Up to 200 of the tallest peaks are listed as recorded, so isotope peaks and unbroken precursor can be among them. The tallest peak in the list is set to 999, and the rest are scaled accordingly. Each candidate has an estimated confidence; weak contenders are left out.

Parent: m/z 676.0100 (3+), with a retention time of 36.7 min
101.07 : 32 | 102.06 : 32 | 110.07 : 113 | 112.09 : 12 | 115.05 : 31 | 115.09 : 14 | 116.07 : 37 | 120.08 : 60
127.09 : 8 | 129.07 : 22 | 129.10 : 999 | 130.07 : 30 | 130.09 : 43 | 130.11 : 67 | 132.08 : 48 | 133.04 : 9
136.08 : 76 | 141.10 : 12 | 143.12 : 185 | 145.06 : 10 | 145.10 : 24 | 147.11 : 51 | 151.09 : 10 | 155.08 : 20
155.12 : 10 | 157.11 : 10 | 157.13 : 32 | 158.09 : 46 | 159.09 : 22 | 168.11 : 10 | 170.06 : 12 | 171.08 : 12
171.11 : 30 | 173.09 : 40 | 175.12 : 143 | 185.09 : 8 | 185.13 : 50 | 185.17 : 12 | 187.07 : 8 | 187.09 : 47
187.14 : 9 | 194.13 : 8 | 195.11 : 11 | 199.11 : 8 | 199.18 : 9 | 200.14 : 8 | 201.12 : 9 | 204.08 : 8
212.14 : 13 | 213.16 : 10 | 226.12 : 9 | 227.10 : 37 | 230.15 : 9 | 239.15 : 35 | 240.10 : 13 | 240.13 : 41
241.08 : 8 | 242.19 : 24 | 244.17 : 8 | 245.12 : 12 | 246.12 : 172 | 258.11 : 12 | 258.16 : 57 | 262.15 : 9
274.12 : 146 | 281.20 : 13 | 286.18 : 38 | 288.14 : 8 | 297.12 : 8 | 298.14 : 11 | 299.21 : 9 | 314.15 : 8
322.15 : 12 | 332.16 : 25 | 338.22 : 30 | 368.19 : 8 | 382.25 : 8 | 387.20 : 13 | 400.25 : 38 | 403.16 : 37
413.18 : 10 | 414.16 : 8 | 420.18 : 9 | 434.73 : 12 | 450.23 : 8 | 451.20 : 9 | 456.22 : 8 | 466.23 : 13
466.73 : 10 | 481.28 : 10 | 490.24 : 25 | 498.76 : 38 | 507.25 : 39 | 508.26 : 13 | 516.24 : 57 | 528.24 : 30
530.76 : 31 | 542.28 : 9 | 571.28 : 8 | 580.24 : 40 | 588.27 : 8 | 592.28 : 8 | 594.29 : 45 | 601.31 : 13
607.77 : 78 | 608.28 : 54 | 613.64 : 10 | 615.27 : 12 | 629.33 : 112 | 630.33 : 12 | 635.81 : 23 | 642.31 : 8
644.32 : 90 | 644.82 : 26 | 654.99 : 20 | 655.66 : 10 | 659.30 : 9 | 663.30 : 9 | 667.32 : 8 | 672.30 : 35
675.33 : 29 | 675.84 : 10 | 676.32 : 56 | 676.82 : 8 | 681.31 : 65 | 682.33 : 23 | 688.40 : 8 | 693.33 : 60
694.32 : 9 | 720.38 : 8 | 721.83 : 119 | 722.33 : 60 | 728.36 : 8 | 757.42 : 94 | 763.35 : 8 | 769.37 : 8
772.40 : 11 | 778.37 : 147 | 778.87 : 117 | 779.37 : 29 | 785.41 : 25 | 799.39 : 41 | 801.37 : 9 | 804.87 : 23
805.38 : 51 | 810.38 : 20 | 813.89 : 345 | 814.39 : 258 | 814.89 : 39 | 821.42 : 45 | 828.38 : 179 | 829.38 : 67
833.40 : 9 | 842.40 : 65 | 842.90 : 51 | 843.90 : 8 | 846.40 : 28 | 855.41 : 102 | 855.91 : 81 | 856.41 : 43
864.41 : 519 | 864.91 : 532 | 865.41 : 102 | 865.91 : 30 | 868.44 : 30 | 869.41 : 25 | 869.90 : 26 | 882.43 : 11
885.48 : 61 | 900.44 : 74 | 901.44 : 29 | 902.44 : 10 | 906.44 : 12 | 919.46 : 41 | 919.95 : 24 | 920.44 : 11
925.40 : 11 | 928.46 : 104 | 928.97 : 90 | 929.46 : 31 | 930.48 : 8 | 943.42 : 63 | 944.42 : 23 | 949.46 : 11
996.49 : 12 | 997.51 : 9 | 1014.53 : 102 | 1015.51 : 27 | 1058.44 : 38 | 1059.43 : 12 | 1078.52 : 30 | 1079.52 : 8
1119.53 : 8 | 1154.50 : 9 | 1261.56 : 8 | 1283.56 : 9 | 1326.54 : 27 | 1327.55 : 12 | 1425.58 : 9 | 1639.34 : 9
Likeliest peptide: GLKTALVERDDFSSGTSSR [confident]
Calculated mass: 2025.0127 Da
Precursor mass error: -2.2 ppm
Source protein: Glycerol-3-phosphate dehydrogenase, mitochondrial (GPD2, P43304)
Ions assigned:
102.06 immonium E
112.09 immonium R-NH3
120.08 immonium F
141.10 b3-H2O(2+)
143.12 a2
145.06 int SG
145.10 int TA-CO
155.08 int TA-H2O
157.11 y1-H2O
157.13 int AL-CO
158.09 y1-NH3
171.11 b2
173.09 int TA
175.12 y1
185.13 int AL
185.17 int LV-CO
212.14 int KT-H2O
213.16 int LV
230.15 int KT
242.19 int LK
245.12 y2-NH3
262.15 y2
281.20 b3-H2O
286.18 int TAL
299.21 b3
332.16 y3-NH3
382.25 b4-H2O
400.25 b4
450.23 y4
507.25 y5
508.26 y5 isotope
594.29 y6
607.77 y11(2+)
663.30 y7-H2O
672.30 y12(2+)
681.31 y7
721.83 y13(2+)
722.33 y13(2+) isotope
769.37 y14-H2O(2+)
778.37 y14(2+)
778.87 y14(2+) isotope
779.37 y14(2+) 2nd isotope
804.87 y15-H2O(2+)
805.38 y15-NH3(2+)
810.38 y8-H2O
813.89 y15(2+)
814.39 y15(2+) isotope
814.89 y15(2+) 2nd isotope
828.38 y8
829.38 y8 isotope
855.41 y16-H2O(2+)
855.91 y16-H2O(2+) isotope
856.41 y16-H2O(2+) 2nd isotope
864.41 y16(2+)
864.91 y16(2+) isotope
865.41 y16(2+) 2nd isotope
865.91 y16(2+) 3rd isotope
919.46 y17-H2O(2+)
919.95 y17-NH3(2+)
920.44 y17-NH3(2+) isotope
925.40 y9-H2O
928.46 y17(2+)
928.97 y17(2+) isotope
929.46 y17(2+) 2nd isotope
943.42 y9
944.42 y9 isotope
1058.44 y10
1326.54 y12-NH3
1327.55 y12-NH3 isotope

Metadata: Sample origin: Homo sapiens. Sample details: material: primary fibroblasts; treatment: interleukin 1-beta; extract: cytoplasmic fraction; method: Q Exactive, data-dependent, label-free. The enzyme used for digestion was trypsin. Ions fragmented via HCD.